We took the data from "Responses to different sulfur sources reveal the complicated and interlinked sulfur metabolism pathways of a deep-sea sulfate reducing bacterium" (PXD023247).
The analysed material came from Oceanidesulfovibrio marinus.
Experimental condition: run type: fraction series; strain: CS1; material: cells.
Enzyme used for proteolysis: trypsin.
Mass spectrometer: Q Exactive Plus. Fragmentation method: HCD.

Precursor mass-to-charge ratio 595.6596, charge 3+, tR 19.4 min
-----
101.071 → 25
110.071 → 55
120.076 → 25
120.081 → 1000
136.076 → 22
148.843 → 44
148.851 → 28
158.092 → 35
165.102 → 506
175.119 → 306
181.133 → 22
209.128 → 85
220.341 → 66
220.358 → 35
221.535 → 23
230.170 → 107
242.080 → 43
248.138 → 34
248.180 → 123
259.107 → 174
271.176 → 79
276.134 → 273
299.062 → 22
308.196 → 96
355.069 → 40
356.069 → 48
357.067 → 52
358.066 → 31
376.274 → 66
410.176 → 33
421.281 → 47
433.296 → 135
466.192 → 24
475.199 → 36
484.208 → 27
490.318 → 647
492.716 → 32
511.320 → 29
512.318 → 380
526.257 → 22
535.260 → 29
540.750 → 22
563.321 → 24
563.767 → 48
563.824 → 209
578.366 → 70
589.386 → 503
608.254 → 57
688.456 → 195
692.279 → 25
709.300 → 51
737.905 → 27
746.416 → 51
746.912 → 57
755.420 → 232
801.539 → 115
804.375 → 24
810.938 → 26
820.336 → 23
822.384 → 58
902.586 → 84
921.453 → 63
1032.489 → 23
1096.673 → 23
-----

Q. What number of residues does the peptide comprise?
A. 16 residues.

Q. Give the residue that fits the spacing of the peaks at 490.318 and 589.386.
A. Here the gap is 99.068, a match for valine (V) with its residue mass of 99.068.

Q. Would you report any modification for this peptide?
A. Yes. Reportable: a TMT 6/10/11-plex tag on K16.

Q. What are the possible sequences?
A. FQGGNNAGHTLVVGGK(+229.16) 99%

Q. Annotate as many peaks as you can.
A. 101.071 [Imm-Q], 110.071 [Imm-H], 120.081 [Imm-F], 230.170 [tag ion], 248.138 [a2], 259.107 [b2-NH3], 276.134 [b2], 376.274 [y1], 433.296 [y2], 484.208 [b10-NH3²⁺], 490.318 [y3], 492.716 [b10²⁺], 511.320 [y8-H2O²⁺], 540.750 [b11-NH3²⁺], 589.386 [y4], 688.456 [y5], 746.416 [y14-H2O²⁺], 746.912 [y14-NH3²⁺], 755.420 [y14²⁺], 801.539 [y6], 810.938 [y15-NH3²⁺], 902.586 [y7], 1096.673 [y9]

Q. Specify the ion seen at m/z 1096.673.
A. The ion y9 accounts for m/z 1096.673: the last 9 residues (GHTLVVGGK), charge 1+.

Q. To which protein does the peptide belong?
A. Adenylosuccinate synthetase (purA, A0ABX6NJT5), residues 33 to 48.

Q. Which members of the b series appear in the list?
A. b2 and b10.